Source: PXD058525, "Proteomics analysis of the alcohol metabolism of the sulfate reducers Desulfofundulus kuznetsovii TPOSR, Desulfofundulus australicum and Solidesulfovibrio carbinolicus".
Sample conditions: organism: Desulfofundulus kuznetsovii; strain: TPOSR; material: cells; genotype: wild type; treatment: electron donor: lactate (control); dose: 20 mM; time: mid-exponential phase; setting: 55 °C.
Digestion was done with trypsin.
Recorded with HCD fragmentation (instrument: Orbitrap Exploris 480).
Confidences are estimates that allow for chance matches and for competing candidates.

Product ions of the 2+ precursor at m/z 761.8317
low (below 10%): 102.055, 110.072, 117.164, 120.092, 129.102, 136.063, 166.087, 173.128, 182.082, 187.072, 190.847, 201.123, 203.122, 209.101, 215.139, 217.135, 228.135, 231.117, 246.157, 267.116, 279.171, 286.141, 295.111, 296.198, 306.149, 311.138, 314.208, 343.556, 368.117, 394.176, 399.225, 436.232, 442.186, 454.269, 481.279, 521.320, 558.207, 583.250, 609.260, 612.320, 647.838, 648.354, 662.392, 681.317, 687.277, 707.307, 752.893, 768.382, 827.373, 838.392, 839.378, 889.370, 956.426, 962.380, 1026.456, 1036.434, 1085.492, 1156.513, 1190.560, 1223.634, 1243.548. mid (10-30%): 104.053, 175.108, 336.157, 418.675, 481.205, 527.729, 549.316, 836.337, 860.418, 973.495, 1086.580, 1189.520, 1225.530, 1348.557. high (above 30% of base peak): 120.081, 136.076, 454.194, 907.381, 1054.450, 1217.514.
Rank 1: HDDLPEEAFYMVG
Conf.: confident, 99%
Mods: none
Molecular formula: C68H95N15O23S
Precursor error: +2.8 ppm
Intensity explained: 70%
Cleavages seen: 8 of 12
Measured neutral mass: 1521.649 Da
Peptide ends: one end was not made by the enzyme
Residues whose order the peaks leave open: H1-D3, P5-E6, V12-G13
Interpreted peaks:
imm(E): 102.06
imm(M): 104.05
imm(H): 110.07
imm(F): 120.08
imm(Y): 136.08
y(2): 175.11
internal-MV-CO: 203.12
internal-MV: 231.12
internal-YM-CO: 267.12
internal-YM: 295.11
y(3): 306.15
internal-FY: 311.14
b(3): 368.12
b(7) 2+: 418.68
b(8) 2+: 454.19
b(4): 481.21
b(9) 2+: 527.73
b(10) 2+: 609.26
b(6): 707.31
b(7): 836.34
b(8)-H2O: 889.37
b(8): 907.38
a(9): 1026.46
b(9)-H2O: 1036.43
b(9): 1054.45
a(10): 1189.52
b(10): 1217.51
b(11): 1348.56